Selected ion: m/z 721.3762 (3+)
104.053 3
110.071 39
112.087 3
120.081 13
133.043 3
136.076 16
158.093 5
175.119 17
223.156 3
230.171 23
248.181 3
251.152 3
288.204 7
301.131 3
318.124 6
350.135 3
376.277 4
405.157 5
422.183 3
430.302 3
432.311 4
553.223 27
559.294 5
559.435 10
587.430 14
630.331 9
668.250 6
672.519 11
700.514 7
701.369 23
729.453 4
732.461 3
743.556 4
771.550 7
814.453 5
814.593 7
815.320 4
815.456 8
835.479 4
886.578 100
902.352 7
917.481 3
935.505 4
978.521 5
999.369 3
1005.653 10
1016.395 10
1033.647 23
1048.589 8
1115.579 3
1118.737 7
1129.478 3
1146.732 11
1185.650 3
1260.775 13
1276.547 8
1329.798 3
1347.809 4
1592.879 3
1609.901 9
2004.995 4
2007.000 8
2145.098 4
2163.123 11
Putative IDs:
1. (+229.16)-K(+229.16)IADFLNSFDMSC(+57.02)R (prob. 0.99)
Modifications: a TMT 6/10/11-plex tag on the N-terminus, a TMT 6/10/11-plex tag on K1 and carbamidomethylation on C13
Formula: C89[13C]8H154N22[15N]2O27S2
Precursor mass error: +0.1 ppm
Bond coverage: 12 of 13
Protein match: Protein BRICK1 (BRK1, Q8WUW1)
Neutral mass: 2161.107 Da
Ion assignments: {"imm M": 104.053, "imm R-NH3": 112.087, "imm F": 120.081, "imm C(cam)": 133.043, "y1-NH3": 158.093, "y1": 175.119, "tag ion": 230.171, "y2-NH3": 318.124, "int SFD": 350.135, "y3-NH3": 405.157, "y3": 422.183, "y4": 553.223, "a1": 559.435, "b1": 587.430, "y5": 668.250, "a2": 672.519, "b2": 700.514, "a3": 743.556, "b3": 771.550, "y6": 815.320, "b4": 886.578, "y7": 902.352, "y8-NH3": 999.369, "a5": 1005.653, "y8": 1016.395, "b5": 1033.647, "a6": 1118.737, "y9": 1129.478, "b6": 1146.732, "b7": 1260.775, "y10": 1276.547, "b8-H2O": 1329.798, "b8": 1347.809, "b10-NH3": 1592.879, "b10": 1609.901}

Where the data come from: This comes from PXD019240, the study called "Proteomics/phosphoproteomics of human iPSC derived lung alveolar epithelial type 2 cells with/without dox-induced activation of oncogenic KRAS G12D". This sample is of Homo sapiens origin. Recorded for this sample: strain: iPSC line with NKX2-1 GFP and SFTPC tdTomato reporters; material: iPSC-derived alveolar epithelial type 2 cells; genotype: doxycycline-inducible KRAS G12D in AAVS1; extract: whole proteome; tmt mix: doxycycline vs vehicle. For digestion, trypsin was used. The spectra were recorded on Q Exactive HF-X. Peaks come from MaxQuant's processed lists, in which most multiply charged fragments are given as 1+.